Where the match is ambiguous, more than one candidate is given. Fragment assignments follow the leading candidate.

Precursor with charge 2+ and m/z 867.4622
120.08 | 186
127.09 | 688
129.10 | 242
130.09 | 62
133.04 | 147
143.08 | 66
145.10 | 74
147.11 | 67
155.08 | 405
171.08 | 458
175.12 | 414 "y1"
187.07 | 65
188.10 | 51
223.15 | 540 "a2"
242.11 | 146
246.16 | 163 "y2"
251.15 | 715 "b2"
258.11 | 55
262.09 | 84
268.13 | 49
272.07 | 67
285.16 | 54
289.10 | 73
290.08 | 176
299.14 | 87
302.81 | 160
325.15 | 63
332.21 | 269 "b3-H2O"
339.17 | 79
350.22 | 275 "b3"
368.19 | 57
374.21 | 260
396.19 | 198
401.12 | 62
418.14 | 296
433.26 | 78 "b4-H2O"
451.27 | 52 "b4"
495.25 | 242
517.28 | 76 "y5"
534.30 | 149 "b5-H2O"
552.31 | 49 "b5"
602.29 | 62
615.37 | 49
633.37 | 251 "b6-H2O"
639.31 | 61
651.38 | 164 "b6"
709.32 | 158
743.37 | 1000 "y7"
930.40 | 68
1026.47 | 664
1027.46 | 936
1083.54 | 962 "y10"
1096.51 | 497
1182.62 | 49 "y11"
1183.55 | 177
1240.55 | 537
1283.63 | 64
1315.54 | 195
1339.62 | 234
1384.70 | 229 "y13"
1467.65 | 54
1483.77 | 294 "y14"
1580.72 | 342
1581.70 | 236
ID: HLVTTVPKDPEAAEAR (99%)
Monoisotopic mass: 1732.9108 Da
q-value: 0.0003
Source protein: Versican core protein (VCAN, P13611)
Position in protein: 1415-1430
Taxon: Homo sapiens
Measured neutral mass: 1732.910 Da
Residues the ladder does not order: H1-L2, P7-D9, P10-E11, A12-E14

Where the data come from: Sampled organism(s): Homo sapiens. Conditions of this sample: material: left anterior descending coronary artery, proximal segment. The protease used was trypsin. MS instrument: Q Exactive HF | fragmentation: HCD.